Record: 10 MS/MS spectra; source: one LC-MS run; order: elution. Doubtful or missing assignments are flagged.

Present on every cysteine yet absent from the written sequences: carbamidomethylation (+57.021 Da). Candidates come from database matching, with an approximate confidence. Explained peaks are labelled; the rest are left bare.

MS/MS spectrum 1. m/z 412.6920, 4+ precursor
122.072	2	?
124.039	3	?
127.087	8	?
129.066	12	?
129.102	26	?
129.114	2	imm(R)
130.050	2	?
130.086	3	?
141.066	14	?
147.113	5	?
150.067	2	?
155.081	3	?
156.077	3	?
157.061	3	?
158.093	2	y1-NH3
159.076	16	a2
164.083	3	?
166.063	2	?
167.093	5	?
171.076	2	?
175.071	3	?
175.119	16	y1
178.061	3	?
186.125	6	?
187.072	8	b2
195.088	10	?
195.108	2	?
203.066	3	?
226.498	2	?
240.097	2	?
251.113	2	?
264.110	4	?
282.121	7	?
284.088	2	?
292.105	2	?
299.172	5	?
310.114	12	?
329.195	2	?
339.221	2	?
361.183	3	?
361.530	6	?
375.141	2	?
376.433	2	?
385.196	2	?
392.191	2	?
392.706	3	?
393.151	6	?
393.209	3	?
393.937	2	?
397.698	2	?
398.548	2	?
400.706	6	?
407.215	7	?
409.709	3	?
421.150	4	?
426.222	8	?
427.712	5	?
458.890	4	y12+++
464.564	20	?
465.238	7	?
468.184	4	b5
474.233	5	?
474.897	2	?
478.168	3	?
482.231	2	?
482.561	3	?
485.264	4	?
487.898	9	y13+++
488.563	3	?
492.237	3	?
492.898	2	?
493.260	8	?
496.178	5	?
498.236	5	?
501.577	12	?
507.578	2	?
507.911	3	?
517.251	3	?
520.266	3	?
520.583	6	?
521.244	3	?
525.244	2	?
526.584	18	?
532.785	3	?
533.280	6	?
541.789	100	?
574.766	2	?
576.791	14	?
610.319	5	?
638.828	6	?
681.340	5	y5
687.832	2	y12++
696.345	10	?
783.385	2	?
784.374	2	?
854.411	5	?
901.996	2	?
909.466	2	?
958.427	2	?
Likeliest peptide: EGSGHSSPDIVFMER
How sure: 25%
Alternative assignments: anything else, 75%

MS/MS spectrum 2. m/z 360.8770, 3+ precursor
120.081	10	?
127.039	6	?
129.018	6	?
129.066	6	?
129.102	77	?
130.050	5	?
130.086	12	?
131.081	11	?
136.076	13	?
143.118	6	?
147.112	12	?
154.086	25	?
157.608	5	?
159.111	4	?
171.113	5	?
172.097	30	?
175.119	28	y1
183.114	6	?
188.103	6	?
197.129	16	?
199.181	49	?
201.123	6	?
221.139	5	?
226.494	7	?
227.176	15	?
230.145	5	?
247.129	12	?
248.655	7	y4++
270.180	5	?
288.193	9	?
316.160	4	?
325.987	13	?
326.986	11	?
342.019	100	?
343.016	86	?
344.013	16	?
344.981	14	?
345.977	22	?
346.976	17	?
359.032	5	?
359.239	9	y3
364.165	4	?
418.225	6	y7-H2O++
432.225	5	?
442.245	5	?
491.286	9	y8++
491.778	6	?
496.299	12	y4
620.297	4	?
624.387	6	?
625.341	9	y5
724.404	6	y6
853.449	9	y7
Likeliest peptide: VKEVEHIAR
How sure: 90%
Elemental formula: C47H81N15O14 | Monoisotopic mass: 1079.6087 Da

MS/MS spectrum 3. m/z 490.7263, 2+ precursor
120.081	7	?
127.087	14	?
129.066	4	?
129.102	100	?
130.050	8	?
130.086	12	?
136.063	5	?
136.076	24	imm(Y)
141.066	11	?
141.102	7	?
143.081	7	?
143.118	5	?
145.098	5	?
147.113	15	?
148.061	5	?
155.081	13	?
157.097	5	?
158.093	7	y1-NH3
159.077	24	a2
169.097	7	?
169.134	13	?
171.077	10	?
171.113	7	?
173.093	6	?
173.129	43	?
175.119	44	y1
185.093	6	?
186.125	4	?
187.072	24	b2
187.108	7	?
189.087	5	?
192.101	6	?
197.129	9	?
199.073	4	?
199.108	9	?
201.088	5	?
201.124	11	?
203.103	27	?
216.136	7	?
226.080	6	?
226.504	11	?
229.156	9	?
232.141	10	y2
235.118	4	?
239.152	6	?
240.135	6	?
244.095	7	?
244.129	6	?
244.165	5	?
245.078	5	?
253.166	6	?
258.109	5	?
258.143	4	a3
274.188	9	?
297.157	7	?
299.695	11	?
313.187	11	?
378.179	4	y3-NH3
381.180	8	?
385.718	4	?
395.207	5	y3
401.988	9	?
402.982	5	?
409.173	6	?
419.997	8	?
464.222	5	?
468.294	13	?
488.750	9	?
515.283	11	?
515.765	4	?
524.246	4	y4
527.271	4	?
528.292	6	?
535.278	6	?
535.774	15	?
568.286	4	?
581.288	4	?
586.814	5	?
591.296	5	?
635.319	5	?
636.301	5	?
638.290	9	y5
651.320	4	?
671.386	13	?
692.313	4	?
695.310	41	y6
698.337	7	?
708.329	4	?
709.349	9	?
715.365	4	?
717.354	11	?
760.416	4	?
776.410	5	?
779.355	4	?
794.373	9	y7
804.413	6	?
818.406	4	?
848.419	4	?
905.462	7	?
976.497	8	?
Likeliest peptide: DAVGNEYGR
How sure: 98%
Elemental formula: C40H61N13O16 | Monoisotopic mass: 979.4359 Da

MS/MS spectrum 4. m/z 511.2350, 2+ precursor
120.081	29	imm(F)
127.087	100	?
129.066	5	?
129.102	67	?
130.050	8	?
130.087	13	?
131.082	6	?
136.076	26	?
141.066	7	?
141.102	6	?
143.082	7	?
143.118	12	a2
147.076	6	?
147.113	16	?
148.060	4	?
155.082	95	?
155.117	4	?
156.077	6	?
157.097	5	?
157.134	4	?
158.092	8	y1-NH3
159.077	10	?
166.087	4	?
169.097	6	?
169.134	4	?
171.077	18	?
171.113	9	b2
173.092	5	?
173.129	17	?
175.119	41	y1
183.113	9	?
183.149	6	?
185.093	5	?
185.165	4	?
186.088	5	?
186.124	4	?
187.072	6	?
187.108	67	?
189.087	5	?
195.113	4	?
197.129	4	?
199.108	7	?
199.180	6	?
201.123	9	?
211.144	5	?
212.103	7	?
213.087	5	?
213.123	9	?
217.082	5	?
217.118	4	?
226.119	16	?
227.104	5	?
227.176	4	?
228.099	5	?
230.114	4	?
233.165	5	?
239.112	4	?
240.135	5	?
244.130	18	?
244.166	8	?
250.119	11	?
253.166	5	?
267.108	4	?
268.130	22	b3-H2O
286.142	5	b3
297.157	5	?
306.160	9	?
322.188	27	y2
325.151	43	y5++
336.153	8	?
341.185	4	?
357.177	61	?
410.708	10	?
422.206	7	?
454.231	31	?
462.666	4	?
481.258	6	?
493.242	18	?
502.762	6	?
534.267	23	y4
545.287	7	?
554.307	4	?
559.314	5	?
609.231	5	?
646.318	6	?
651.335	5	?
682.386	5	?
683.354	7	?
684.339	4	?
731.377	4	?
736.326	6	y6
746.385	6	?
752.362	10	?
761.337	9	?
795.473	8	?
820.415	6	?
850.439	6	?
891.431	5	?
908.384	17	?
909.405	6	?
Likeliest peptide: LGDSDPDFR
How sure: 90%
Elemental formula: C43H64N12O17 | Monoisotopic mass: 1020.4512 Da

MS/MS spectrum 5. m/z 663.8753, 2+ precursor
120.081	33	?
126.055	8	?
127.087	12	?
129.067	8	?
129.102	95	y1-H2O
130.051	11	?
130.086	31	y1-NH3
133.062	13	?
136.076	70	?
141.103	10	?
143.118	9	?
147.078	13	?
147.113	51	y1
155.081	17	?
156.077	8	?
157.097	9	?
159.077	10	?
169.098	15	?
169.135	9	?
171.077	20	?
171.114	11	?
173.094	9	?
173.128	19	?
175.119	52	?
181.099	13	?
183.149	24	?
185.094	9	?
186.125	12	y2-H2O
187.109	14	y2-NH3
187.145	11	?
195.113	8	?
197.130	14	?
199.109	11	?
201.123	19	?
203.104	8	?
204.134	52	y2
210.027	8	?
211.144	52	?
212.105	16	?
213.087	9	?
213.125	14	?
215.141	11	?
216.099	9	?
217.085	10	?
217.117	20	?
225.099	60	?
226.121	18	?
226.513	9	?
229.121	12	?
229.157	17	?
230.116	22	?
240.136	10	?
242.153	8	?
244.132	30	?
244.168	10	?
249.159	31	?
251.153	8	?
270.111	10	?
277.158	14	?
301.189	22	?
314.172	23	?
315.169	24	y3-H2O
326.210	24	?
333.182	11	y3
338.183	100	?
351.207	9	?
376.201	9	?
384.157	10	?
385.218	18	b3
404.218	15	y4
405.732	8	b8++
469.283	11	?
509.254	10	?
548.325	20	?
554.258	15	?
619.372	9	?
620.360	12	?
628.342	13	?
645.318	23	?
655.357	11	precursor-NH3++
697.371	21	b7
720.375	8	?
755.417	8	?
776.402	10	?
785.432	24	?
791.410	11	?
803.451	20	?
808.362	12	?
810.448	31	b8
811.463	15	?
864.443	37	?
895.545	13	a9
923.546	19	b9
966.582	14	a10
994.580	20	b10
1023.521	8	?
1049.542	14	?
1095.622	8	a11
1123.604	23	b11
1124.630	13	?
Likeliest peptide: RLDGTPGLLAEGK
How sure: 90%
Elemental formula: C57H99N17O19 | Monoisotopic mass: 1325.7303 Da | Source protein: Indoleamine 2,3-dioxygenase (SEUCBS140593_000799, A0ABP0ASS8)

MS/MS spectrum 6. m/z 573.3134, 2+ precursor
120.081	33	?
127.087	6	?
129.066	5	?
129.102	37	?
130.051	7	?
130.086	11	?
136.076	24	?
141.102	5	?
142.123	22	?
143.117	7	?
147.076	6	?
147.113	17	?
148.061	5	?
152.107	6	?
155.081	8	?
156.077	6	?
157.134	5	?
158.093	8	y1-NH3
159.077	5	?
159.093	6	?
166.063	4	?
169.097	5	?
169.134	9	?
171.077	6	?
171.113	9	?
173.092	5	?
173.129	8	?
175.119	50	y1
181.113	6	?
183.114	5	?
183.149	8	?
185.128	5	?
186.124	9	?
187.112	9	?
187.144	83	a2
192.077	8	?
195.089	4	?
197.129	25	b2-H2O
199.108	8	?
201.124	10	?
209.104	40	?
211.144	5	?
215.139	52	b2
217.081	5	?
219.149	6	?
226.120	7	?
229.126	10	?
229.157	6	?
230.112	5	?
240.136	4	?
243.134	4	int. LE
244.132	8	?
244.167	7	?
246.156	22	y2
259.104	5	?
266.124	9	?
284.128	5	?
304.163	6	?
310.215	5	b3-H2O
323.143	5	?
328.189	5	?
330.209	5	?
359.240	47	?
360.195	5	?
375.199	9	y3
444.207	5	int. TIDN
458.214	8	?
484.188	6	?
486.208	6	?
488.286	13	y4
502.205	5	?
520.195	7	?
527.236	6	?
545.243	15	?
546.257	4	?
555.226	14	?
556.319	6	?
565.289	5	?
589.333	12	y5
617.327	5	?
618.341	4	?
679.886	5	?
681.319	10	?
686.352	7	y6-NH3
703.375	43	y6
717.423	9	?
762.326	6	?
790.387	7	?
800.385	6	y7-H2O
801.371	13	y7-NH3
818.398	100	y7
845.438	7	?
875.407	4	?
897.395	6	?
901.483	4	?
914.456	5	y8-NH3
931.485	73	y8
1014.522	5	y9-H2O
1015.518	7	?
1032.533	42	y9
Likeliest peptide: ITIDNTLEAR
How sure: 99%
Elemental formula: C48H84N14O18 | Monoisotopic mass: 1144.6088 Da

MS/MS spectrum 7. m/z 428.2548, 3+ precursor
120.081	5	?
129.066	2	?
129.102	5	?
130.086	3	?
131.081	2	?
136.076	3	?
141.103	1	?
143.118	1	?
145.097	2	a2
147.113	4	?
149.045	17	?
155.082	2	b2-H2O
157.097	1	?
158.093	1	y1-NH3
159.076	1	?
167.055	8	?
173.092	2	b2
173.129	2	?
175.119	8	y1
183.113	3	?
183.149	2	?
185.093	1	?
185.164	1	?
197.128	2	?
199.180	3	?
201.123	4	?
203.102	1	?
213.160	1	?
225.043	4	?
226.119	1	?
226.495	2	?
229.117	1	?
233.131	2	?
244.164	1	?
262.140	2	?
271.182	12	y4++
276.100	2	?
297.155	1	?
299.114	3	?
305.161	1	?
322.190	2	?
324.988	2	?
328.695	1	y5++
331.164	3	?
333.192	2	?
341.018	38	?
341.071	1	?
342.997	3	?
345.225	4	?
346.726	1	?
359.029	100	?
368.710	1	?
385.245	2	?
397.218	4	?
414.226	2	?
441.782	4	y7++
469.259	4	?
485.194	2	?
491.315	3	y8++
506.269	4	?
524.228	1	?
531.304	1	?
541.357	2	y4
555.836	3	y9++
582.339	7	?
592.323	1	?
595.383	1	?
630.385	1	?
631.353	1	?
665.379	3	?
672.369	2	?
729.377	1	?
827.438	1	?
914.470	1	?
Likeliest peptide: ATEVLLDPIRR
How sure: 90%
Elemental formula: C56H99N17O17 | Monoisotopic mass: 1281.7405 Da

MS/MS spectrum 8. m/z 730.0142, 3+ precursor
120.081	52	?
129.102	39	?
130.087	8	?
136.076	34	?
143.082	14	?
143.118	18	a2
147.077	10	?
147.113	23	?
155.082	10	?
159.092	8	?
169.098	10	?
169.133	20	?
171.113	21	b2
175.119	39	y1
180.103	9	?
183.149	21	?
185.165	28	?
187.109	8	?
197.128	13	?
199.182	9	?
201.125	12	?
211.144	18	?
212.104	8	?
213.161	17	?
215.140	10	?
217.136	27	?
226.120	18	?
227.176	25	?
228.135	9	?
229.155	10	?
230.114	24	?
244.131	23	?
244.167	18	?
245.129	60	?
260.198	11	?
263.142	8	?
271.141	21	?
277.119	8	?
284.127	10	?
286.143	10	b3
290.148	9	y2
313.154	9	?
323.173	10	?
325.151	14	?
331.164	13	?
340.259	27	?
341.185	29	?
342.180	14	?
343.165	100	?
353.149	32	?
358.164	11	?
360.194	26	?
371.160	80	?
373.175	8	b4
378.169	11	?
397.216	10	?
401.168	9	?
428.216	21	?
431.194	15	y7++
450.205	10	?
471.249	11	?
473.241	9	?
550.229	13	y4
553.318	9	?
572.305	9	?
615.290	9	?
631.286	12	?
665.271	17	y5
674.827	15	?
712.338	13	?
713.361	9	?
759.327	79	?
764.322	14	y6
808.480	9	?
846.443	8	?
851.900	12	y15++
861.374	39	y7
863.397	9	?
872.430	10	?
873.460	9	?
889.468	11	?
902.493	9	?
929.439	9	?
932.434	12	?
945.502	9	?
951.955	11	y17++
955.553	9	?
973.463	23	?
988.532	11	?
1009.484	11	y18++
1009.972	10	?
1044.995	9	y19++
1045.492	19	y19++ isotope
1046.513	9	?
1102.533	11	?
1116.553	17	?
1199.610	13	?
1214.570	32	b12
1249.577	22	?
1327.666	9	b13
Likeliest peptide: VADSIVGRDDADLPVDEMDR
How sure: 90%
Elemental formula: C89H146N26O36S | Monoisotopic mass: 2187.0114 Da | Source protein: Histone acetyltransferase type B subunit 2 (HAT2, A0ABP0APU8)

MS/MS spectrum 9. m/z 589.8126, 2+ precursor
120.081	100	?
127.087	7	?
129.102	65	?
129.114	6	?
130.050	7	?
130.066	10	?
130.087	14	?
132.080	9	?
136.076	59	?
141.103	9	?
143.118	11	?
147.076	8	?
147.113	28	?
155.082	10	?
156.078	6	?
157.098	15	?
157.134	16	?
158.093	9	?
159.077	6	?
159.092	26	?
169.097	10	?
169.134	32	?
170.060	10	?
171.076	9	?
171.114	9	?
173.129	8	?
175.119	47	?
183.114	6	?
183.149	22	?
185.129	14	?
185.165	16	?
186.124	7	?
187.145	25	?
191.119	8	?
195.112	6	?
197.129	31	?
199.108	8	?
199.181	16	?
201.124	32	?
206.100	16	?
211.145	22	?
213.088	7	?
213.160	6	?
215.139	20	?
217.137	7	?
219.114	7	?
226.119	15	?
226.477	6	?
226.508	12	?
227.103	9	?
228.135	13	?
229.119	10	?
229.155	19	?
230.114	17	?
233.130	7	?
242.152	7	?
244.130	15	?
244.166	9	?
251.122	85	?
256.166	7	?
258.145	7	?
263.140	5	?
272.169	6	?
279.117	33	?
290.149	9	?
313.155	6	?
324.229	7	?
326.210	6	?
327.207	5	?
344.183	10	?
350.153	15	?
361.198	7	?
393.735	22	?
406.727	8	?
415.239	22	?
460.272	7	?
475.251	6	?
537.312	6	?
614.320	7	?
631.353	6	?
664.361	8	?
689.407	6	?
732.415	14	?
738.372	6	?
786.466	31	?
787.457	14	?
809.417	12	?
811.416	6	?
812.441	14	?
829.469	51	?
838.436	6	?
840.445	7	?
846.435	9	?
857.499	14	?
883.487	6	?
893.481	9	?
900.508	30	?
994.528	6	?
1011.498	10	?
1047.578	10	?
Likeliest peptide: none found

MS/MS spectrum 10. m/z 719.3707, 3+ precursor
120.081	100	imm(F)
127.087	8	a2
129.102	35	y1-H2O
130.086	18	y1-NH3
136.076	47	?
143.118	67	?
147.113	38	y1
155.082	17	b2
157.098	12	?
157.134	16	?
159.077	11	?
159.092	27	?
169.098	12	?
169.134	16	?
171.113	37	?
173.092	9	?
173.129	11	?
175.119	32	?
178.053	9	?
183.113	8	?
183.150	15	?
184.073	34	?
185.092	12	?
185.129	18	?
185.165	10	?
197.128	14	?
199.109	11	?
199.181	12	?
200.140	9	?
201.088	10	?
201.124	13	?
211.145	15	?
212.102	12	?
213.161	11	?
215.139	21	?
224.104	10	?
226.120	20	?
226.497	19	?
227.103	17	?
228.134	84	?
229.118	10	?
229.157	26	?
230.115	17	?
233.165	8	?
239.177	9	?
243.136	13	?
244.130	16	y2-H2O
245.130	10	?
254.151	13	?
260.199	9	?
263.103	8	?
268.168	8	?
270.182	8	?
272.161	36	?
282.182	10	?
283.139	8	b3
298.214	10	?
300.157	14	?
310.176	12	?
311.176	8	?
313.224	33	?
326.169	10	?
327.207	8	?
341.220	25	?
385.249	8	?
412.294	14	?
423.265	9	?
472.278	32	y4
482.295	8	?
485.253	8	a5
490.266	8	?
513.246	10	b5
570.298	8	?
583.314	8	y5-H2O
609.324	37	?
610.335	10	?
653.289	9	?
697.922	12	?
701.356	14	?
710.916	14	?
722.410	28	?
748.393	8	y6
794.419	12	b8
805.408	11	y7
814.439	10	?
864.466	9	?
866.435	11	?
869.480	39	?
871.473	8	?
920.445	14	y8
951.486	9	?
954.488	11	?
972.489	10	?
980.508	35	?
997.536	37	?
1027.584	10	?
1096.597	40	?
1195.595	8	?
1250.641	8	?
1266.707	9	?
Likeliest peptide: GPQMVPALLSELDGFEPLDK
How sure: 90%
Elemental formula: C97H154N22O31S | Monoisotopic mass: 2155.0871 Da
Further peaks fit a co-eluting peptide: GLGLVQFIGELYK (2+), giving 171.113 is b2; 228.134 is b3; 310.176 is y2; 341.220 is b4; 609.324 is y5; 722.410 is y6; 869.480 is y7; 997.536 is y8; 1096.597 is y9; 1266.707 is y11

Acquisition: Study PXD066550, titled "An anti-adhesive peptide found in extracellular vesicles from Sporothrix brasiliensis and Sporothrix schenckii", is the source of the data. Sample source (organism): Sporothrix sp. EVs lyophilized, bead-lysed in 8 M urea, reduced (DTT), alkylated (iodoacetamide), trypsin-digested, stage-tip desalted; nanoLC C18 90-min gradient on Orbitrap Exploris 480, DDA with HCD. Cleaved with trypsin. Fragmentation was carried out by HCD, with Orbitrap Exploris 480 as the instrument.